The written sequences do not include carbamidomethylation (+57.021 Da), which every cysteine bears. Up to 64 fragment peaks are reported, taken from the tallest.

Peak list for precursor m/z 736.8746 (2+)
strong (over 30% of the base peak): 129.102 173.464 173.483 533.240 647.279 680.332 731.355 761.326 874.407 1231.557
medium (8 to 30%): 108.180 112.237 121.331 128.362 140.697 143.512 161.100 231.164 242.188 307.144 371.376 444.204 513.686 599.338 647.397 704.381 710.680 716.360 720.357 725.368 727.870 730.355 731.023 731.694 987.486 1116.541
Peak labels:
mz,ion
307.144,y2
533.240,y4
647.279,y5
761.326,y6
874.407,y7
987.486,y8
1116.541,y9
1231.557,y10
680.332,y11 2+
242.188,b2
599.338,b5
129.102,y1-H2O
727.870,precursor-H2O 2+
Call: IKDELLNNPECK (0.99)
PTMs: only the fixed ones; Calculated mass: 1471.7341 Da; Cleavages seen: 9 of 11; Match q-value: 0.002; Taxon: Schizosaccharomyces japonicus; Termini: one end was not made by the enzyme

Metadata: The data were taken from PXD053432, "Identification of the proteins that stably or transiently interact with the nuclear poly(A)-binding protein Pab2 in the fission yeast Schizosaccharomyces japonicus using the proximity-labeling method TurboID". The sample analysed here came from Schizosaccharomyces japonicus. Sample details: material: vegetative cells; genotype: parental strain (untagged); treatment: no bait (parental control); extract: streptavidin enrichment of biotinylated proteins. The digesting enzyme was trypsin. For these measurements the instrument was Orbitrap Fusion and fragmentation was done by HCD.